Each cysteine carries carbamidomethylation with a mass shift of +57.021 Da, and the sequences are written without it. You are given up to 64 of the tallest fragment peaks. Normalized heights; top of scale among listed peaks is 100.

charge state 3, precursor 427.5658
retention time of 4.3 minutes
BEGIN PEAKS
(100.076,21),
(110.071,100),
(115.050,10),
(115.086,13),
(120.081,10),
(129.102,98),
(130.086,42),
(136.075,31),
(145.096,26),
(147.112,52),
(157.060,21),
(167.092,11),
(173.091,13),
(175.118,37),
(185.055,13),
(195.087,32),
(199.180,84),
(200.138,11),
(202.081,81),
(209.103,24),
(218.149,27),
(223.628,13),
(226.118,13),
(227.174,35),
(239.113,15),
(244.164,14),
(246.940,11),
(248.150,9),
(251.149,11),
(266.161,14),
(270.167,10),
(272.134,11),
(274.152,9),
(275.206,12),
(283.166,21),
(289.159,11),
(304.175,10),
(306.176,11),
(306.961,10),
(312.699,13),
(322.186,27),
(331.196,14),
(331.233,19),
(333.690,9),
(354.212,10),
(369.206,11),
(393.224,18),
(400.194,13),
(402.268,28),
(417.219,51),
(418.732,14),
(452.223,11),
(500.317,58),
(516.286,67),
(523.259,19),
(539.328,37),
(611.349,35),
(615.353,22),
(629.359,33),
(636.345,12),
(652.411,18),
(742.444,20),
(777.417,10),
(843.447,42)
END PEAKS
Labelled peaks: 175.118 y1 +R, 289.159 y2 +N, 417.219 y3 +Q, 516.286 y4 +V, 615.353 y5 +V, 843.447 y7 +PM, 173.091 b2 +AT, 272.134 y2-NH3, 400.194 y3-NH3, 145.096 a2, 110.071 H immonium
Peptide call: ATHKPMVVQNR
Assignment confidence: 0.99
Formula: C54H93N19O15S; Precursor mass error: -5.0 ppm; Share of listed intensity explained: 24%; Bond coverage: 7 of 10; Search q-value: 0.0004; Observed mass: 1279.676 Da

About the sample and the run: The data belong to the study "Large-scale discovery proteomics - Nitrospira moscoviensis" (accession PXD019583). The sample under study is from Nitrospira moscoviensis. Experimental condition: run type: fraction series; strain: M-1; genome: NZ_CP011801.1; material: cells; medium: NOB mineral salts medium with nitrite; setting: membrane bioreactor, steady state; extract: soluble protein fraction, high pH reversed-phase fractionated; fraction: high pH fraction 3. The proteins were cleaved with trypsin. MS/MS acquired on Q Exactive.